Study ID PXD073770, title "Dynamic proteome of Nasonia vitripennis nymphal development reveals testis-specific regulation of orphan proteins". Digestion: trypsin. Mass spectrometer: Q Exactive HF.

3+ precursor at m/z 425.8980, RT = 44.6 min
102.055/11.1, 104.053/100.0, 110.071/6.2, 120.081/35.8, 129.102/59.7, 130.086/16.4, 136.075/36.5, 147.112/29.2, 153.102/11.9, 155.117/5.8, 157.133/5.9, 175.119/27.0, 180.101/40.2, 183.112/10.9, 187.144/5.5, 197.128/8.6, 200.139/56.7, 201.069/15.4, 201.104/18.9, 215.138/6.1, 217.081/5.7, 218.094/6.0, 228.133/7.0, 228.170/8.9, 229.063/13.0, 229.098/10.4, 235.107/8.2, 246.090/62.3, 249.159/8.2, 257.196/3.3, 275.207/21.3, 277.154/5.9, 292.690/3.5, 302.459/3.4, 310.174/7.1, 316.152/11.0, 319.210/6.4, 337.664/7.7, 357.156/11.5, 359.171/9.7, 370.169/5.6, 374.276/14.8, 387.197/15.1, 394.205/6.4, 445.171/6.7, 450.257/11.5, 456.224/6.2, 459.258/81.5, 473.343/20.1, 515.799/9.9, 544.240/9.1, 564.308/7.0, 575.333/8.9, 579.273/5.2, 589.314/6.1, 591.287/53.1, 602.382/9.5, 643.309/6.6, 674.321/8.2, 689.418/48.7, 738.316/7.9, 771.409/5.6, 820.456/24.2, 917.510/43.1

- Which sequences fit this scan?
  MNLPMSEVVKK
Chance of being right: 0.99

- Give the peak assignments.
    147.112 y1
  275.207 y2
  374.276 y3
  473.343 y4
  602.382 y5
  689.418 y6
  820.456 y7
  917.510 y8
  459.258 y8++
  515.799 y9++
  246.090 b2
  359.171 b3
  456.224 b4
  129.102 y1-H2O
  130.086 y1-NH3
  257.196 y2-H2O
  292.690 y5-H2O++
  450.257 y8-H2O++
  564.308 y10-NH3++
  229.063 b2-NH3
  218.094 a2
  200.139 NL-CO internal
  201.104 PM-CO internal
  217.081 SE internal
  228.133 NL internal
  228.170 VK internal
  229.098 PM internal
  445.171 PMSE internal
  544.240 PMSEV internal
  643.309 PMSEVV internal
  102.055 Imm-E
  104.053 Imm-M

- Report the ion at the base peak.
  Assignment for m/z 104.053: Imm-M, i.e. the immonium ion of methionine.

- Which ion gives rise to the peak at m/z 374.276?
  m/z: 374.276 | Ion: y3 | Description: the last 3 residues (VKK), charge 1+

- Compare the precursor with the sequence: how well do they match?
  We calculate m/z 425.8982, so the error is -0.4 ppm.

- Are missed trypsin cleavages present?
  Cleavage was missed after K10, for a total of 1.